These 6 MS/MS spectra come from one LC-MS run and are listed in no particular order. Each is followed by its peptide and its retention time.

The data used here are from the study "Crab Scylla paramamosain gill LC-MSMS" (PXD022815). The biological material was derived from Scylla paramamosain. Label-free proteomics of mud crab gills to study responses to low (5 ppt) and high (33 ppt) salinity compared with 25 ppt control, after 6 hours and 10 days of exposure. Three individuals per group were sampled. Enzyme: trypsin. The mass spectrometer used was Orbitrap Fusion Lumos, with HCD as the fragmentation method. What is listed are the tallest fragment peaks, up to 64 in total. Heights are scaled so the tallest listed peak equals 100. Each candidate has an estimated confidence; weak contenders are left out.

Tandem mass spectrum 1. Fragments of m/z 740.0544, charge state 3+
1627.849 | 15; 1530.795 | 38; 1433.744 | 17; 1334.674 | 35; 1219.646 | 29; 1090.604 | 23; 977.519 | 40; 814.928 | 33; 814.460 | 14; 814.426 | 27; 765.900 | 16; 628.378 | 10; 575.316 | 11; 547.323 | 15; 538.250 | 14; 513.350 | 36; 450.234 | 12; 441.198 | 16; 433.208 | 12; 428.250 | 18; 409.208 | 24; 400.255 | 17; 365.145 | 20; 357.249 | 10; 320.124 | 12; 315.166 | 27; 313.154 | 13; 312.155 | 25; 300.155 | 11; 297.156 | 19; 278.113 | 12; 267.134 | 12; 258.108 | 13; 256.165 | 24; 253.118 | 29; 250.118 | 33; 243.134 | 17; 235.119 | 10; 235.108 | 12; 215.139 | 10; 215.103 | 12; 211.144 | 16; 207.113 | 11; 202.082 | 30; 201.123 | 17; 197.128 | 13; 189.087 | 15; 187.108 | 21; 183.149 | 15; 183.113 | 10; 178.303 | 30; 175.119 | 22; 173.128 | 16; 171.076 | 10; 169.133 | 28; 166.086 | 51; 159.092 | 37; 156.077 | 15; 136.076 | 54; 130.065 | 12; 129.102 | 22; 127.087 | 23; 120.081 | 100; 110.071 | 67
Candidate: LSNYLPPVDELYWDRPIK (0.98)
Peak annotations:
y3 +PIK: 357.25
y4 +R: 513.35
y5 +D: 628.38
y6 +W: 814.46
y7 +Y: 977.52
y8 +L: 1090.60
y9 +E: 1219.65
y10 +D: 1334.67
y11 +V: 1433.74
y12 +P: 1530.80
y12^2+: 765.90
y13 +P: 1627.85
y13^2+: 814.43
b2 +LS: 201.12
b3 +N: 315.17
y1-18: 129.10
b2-18: 183.11
b3-18: 297.16
a2: 173.13
internal-PVD: 312.16
internal-SNY: 365.15
internal-PPVD: 409.21
internal-PVDE: 441.20
internal-PPVDE: 538.25
Imm-Y: 136.08
Imm-W: 159.09
y13^2+ isotope: 814.93
Elution time: 53.8 minutes

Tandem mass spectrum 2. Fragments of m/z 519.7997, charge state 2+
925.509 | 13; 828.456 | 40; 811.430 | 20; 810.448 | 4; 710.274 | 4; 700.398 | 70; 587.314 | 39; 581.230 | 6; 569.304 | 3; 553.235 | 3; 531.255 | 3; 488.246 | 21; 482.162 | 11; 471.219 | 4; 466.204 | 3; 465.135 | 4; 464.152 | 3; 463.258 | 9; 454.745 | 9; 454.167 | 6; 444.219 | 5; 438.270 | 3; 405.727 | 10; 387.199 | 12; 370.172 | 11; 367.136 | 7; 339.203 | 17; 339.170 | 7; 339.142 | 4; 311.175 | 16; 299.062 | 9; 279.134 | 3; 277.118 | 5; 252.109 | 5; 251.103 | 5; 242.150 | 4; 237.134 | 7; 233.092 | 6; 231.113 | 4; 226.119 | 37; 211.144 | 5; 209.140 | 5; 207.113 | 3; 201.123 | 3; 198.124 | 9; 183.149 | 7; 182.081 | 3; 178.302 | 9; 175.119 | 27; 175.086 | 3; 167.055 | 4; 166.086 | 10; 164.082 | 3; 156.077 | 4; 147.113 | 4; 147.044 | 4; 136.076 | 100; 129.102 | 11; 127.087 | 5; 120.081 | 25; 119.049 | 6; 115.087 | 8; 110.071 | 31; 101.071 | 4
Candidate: IPQLVTPDR (0.99)
Peak annotations:
y1 +R: 175.12
y3 +PD: 387.20
y4 +T: 488.25
y5 +V: 587.31
y6 +L: 700.40
y7 +Q: 828.46
y8 +P: 925.51
y8^2+: 463.26
b2 +IP: 211.14
b3 +Q: 339.20
y3-17: 370.17
y4-17: 471.22
y5-18: 569.30
y7-18: 810.45
y7-17: 811.43
y7-18^2+: 405.73
y8-17^2+: 454.75
a2: 183.15
internal-PQ-28: 198.12
internal-VT: 201.12
internal-PQ: 226.12
internal-QL: 242.15
internal-PQLV: 438.27
Imm-Q: 101.07
Elution time: 26.3 minutes

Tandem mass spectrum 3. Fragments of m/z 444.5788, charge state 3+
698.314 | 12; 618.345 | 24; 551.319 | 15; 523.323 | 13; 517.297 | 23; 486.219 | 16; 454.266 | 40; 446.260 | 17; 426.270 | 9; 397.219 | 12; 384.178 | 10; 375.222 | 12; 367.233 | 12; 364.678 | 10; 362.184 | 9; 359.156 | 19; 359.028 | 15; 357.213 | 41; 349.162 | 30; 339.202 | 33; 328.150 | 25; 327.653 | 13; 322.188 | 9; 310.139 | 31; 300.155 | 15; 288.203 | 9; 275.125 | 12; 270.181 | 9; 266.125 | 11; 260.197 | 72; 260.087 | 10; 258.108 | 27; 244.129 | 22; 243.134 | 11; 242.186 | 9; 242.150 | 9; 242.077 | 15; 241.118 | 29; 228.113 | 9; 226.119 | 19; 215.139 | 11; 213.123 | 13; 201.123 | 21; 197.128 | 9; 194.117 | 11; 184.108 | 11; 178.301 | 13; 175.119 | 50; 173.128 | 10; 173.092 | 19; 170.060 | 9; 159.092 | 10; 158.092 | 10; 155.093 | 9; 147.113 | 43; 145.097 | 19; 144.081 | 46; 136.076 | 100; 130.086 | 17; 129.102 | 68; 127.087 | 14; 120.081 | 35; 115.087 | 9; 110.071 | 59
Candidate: DKLPPYTAADLK (0.99)
Peak annotations:
y1 +K: 147.11
y2 +L: 260.20
y3 +D: 375.22
y4 +A: 446.26
y5 +A: 517.30
y6 +T: 618.35
b2 +DK: 244.13
b3 +L: 357.21
b4 +P: 454.27
b5 +P: 551.32
y1-18: 129.10
y1-17: 130.09
y2-18: 242.19
b2-18: 226.12
b3-18: 339.20
a4: 426.27
a5: 523.32
internal-AAD: 258.11
internal-ADL: 300.16
internal-TAAD: 359.16
Imm-Y: 136.08
Elution time: 24.4 minutes

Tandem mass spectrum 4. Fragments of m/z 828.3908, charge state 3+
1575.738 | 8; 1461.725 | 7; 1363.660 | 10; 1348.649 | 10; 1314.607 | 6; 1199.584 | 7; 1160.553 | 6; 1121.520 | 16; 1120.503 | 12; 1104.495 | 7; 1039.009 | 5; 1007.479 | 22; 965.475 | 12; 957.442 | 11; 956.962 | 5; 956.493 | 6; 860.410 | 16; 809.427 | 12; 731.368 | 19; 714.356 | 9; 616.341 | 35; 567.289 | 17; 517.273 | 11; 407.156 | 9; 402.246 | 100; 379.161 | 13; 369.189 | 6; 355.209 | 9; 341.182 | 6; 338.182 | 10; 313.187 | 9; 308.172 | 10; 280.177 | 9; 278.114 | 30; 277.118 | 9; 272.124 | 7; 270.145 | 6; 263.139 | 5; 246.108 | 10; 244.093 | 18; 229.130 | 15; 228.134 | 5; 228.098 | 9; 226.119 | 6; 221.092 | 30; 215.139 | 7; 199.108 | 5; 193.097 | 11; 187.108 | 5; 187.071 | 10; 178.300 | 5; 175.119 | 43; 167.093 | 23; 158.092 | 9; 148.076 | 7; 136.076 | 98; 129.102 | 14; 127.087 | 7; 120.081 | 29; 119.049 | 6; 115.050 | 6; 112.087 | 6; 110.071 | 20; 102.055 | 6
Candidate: YGGEFPTRPDNKNFEDVDGVAR (0.99)
Peak annotations:
y1 +R: 175.12
y4 +GVA: 402.25
y5 +D: 517.27
y6 +V: 616.34
y7 +D: 731.37
y8 +E: 860.41
y9 +F: 1007.48
y10 +N: 1121.52
y12 +NK: 1363.66
y14 +PD: 1575.74
y17^2+ +PTR: 965.48
y18^2+ +F: 1039.01
y21^2+ +GGE: 1160.55
b2 +YG: 221.09
b3 +G: 278.11
b4 +E: 407.16
b10: 1120.50
y1-17: 158.09
y2-17: 229.13
y10-17: 1104.50
y17-17^2+: 956.96
a2: 193.10
a4: 379.16
internal-GG: 115.05
internal-GE: 187.07
internal-PT: 199.11
internal-GVA: 228.13
internal-GGE: 244.09
internal-VDG: 272.12
internal-EF: 277.12
internal-PTR: 355.21
internal-RPD: 369.19
internal-PTRPD: 567.29
Imm-E: 102.06
Imm-R-17: 112.09
Imm-F: 120.08
Imm-Y: 136.08
Elution time: 28.7 minutes

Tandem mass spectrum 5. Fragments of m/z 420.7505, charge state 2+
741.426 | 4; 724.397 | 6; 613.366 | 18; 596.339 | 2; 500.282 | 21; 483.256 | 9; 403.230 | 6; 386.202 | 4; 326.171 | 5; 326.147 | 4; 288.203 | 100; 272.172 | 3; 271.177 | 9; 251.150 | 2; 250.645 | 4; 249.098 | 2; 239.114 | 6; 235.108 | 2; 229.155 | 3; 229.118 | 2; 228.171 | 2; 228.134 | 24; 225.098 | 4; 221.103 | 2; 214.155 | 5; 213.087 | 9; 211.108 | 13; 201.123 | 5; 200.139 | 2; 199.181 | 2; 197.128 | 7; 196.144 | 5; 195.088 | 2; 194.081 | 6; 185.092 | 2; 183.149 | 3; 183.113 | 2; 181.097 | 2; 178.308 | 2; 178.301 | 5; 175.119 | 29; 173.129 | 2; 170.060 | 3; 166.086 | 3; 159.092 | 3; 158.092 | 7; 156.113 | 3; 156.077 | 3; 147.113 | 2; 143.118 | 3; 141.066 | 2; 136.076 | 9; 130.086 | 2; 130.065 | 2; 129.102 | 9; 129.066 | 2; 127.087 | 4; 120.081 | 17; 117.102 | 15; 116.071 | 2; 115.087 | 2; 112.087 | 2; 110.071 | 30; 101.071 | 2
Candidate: VQLPDLR (0.99)
Peak annotations:
y1 +R: 175.12
y2 +L: 288.20
y3 +D: 403.23
y4 +P: 500.28
y4^2+: 250.65
y5 +L: 613.37
y6 +Q: 741.43
b2 +VQ: 228.13
y1-17: 158.09
y2-17: 271.18
y3-17: 386.20
y4-17: 483.26
y5-17: 596.34
y6-17: 724.40
b2-17: 211.11
a2: 200.14
internal-PD-28: 185.09
internal-DL-28: 201.12
internal-PD: 213.09
internal-DL: 229.12
internal-LPD: 326.17
Imm-Q: 101.07
Imm-R-17: 112.09
Elution time: 29.2 minutes

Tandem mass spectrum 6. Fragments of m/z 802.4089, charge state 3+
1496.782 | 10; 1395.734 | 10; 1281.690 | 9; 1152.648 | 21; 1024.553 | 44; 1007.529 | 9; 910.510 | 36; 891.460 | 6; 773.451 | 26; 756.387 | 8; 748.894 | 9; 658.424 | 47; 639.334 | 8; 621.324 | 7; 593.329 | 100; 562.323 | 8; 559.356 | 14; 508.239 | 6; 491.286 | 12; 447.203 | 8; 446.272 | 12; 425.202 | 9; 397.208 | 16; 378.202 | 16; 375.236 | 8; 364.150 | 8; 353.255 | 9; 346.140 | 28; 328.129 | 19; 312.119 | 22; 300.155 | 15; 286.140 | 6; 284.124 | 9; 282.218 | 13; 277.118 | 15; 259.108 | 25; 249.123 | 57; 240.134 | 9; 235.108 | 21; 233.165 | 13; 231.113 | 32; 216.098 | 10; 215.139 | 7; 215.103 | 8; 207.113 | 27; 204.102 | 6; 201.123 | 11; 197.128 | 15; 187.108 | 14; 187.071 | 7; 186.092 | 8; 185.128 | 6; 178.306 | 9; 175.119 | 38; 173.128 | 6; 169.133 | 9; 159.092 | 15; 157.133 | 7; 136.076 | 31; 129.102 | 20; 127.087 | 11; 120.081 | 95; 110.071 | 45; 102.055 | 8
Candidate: EFSFIADVTNEKNHDVLATVR (0.99)
Peak annotations:
y1 +R: 175.12
y3 +TV: 375.24
y4 +A: 446.27
y5 +L: 559.36
y6 +V: 658.42
y7 +D: 773.45
y8 +H: 910.51
y9 +N: 1024.55
y10 +K: 1152.65
y11 +E: 1281.69
y12 +N: 1395.73
y13 +T: 1496.78
y13^2+: 748.89
y16^2+ +ADV: 891.46
b2 +EF: 277.12
b3 +S: 364.15
y9-17: 1007.53
b2-18: 259.11
b3-18: 346.14
a1: 102.06
a2: 249.12
internal-IA-28: 157.13
internal-VT-28: 173.13
internal-IA: 185.13
internal-AD: 187.07
internal-DV-28: 187.11
internal-VT: 201.12
internal-FS-28: 207.11
internal-DV: 215.10
internal-TN: 216.10
internal-FS: 235.11
internal-ADV: 286.14
internal-IAD: 300.16
Imm-H: 110.07
Imm-F: 120.08
Elution time: 45.8 minutes